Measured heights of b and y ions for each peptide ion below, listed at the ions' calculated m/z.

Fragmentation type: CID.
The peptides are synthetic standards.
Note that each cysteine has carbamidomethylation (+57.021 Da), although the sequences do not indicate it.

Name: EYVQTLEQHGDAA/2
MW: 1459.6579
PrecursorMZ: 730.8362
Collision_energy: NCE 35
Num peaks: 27
293.113 100 b(2)
299.633 20 y(6)++
333.140 30 y(4)
392.182 110 b(3)
420.696 20 y(8)++
470.199 200 y(5)
471.220 60 y(9)++
520.240 100 b(4)
535.249 180 y(10)++
564.770 30 b(9)++
584.783 270 y(11)++
593.280 20 b(10)++
598.258 250 y(6)
621.288 150 b(5)
650.794 709 b(11)++
666.315 90 y(12)++
686.312 999 b(12)++
734.372 10 b(6)
840.385 400 y(8)
863.415 100 b(7)
941.432 779 y(9)
991.473 50 b(8)
1069.491 470 y(10)
1128.532 50 b(9)
1168.559 190 y(11)
1185.553 20 b(10)
1300.580 80 b(11)

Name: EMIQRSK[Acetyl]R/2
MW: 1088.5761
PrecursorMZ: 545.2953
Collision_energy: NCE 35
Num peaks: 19
175.119 100 y(1)
261.090 80 b(2)
294.682 10 y(4)++
329.671 10 b(5)++
345.224 80 y(2)
358.712 50 y(5)++
373.187 30 b(6)++
374.174 20 b(3)
415.254 120 y(6)++
432.257 210 y(3)
480.774 999 y(7)++
502.233 20 b(4)
588.358 60 y(4)
658.334 70 b(5)
716.416 40 y(5)
745.366 50 b(6)
829.500 10 y(6)
915.472 230 b(7)
960.541 30 y(7)

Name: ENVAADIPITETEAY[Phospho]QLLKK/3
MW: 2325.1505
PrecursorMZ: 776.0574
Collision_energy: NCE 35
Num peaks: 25
244.093 40 b(2)
343.161 50 b(3)
414.198 30 b(4)
485.235 40 b(5)
501.376 20 y(4)
536.776 10 y(8)++
587.299 20 y(9)++
600.262 30 b(6)
629.434 20 y(5)
651.821 20 y(10)++
702.345 30 y(11)++
713.346 40 b(7)
758.887 110 y(12)++
807.413 380 y(13)++
810.399 10 b(8)
863.955 280 y(14)++
921.468 999 y(15)++
923.483 10 b(9)
943.501 40 y(7)
956.987 879 y(16)++
992.506 929 y(17)++
1024.531 50 b(10)
1042.040 230 y(18)++
1090.530 30 b(19)++
1153.573 10 b(11)

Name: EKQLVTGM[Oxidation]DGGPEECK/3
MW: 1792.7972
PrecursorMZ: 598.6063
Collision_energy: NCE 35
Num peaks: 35
258.145 82 b(2)
307.143 428 y(2)
331.644 428 y(5)++
350.205 20 b(6)++
360.155 82 y(6)++
386.203 41 b(3)
388.666 102 y(7)++
436.186 245 y(3)
446.179 122 y(8)++
452.234 82 b(8)++
499.287 204 b(4)
509.747 122 b(9)++
519.697 571 y(9)++
538.258 61 b(10)++
548.208 734 y(10)++
565.229 122 y(4)
566.769 306 b(11)++
648.266 999 y(12)++
662.281 652 y(5)
679.816 102 b(13)++
699.404 163 b(6)
704.808 204 y(13)++
719.303 428 y(6)
744.338 265 b(14)++
756.425 41 b(7)
768.837 408 y(14)++
776.324 652 y(7)
824.353 122 b(15)++
891.351 673 y(8)
903.460 41 b(8)
1018.487 41 b(9)
1038.387 41 y(9)
1095.408 61 y(10)
1132.530 41 b(11)
1196.456 20 y(11)